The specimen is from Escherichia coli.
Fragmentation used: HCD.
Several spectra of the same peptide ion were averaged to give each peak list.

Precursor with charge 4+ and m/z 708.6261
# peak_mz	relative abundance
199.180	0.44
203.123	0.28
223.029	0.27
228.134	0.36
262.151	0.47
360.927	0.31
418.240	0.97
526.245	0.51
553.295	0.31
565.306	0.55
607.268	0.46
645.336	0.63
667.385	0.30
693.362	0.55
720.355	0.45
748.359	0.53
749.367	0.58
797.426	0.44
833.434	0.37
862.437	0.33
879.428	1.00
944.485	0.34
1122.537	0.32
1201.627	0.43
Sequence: ILKGEYEPGTILPGEIELGEQFGVSR (prob. 90%)
Molecular formula: C128H203N31O41
Theoretical neutral mass: 2830.4753 Da
Share of listed intensity explained: 50%
Cleavages seen: 7 of 25
Protein: Uncharacterized HTH-type transcriptional regulator YieP (yieP, P31475)
Residues the ladder does not order: I1-E7, P8-I11, L12-L18, G19-E20, G23-V24, S25-R26
What each peak is: 879.428 -> y8 | 418.240 -> y4 | 565.306 -> y5 | 693.362 -> y6 | 526.245 -> internal PGEIE | 262.151 -> y2 | 199.180 -> a2 | 1201.627 -> b11 | 833.434 -> b7 | 944.485 -> p^3